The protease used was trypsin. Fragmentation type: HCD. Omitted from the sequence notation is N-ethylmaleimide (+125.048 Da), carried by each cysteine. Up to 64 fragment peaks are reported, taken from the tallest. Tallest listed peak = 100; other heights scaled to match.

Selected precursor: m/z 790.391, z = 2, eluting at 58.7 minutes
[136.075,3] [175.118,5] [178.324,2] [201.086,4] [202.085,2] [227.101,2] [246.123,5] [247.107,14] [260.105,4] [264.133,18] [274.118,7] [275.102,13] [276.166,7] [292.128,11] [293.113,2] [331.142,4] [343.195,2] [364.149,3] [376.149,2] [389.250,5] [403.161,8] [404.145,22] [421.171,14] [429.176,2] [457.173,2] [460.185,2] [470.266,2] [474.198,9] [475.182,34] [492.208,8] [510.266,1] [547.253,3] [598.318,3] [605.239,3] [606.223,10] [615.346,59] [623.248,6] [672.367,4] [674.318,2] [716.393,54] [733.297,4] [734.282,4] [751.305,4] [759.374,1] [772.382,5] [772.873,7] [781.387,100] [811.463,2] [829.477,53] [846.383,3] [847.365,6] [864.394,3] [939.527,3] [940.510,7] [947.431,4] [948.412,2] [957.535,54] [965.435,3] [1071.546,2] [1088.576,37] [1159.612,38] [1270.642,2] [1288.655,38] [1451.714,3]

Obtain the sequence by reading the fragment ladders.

For precursor m/z 790.391 and charge 2+: neutral mass 1578.767 Da.

Starting from water plus a proton (19.018), the y series reads from the C-terminus:
y1 175.118: +156.100 = R
y2 276.166: +101.048 = T
y3 389.250: +113.084 = L/I
y5 615.346: +226.096 = possibly E + P (order not shown)
y6 716.393: +101.047 = T
y7 829.477: +113.084 = L/I
y8 957.535: +128.058 = Q
y9 1088.576: +131.041 = M
y10 1159.612: +71.036 = A
y11 1288.655: +129.043 = E
y12 1451.714: +163.059 = Y
Spacing between the final y ion and MH+: 128.06 = Q

b ladder as read from the N-terminus, with a proton (1.007) as the base:
b2 292.128: +291.121 = possibly Q + Y (order not shown)
b3 421.171: +129.043 = E
b4 492.208: +71.037 = A
b5 623.248: +131.040 = M
b6 751.305: +128.057 = Q
b7 864.394: +113.089 = L/I
b8 965.435: +101.041 = T

That gives QYEAMQLT[226.096]LTR; these steps do not settle the rest. L = Leu or Ile.

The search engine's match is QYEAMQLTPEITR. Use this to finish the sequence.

PE accounts for the 226.096 gap (calc. 226.095).
Whole peptide: calculated 1578.771 Da, measured 1578.767.

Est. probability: 99%
Assignments: {"136.08": "immonium Y", "175.12": "y_1", "201.09": "internal EA", "227.10": "internal PE", "260.11": "internal MQ", "264.13": "a_2", "274.12": "b_2-H2O", "275.10": "b_2-NH3", "276.17": "y_2", "292.13": "b_2", "293.11": "internal YE", "331.14": "internal AMQ", "343.20": "internal QLT", "364.15": "internal YEA", "389.25": "y_3", "403.16": "b_3-H2O", "404.15": "b_3-NH3", "421.17": "b_3", "460.19": "internal EAMQ", "470.27": "y_8-H2O²⁺", "474.20": "b_4-H2O", "475.18": "b_4-NH3", "492.21": "b_4", "598.32": "y_5-NH3", "605.24": "b_5-H2O", "606.22": "b_5-NH3", "615.35": "y_5", "623.25": "b_5", "716.39": "y_6", "733.30": "b_6-H2O", "734.28": "b_6-NH3", "751.31": "b_6", "781.39": "p-H2O²⁺", "811.46": "y_7-H2O", "829.48": "y_7", "846.38": "b_7-H2O", "847.37": "b_7-NH3", "864.39": "b_7", "939.53": "y_8-H2O", "940.51": "y_8-NH3", "947.43": "b_8-H2O", "948.41": "b_8-NH3", "957.54": "y_8", "965.44": "b_8", "1071.55": "y_9-NH3", "1088.58": "y_9", "1159.61": "y_10", "1270.64": "y_11-H2O", "1288.66": "y_11", "1451.71": "y_12"}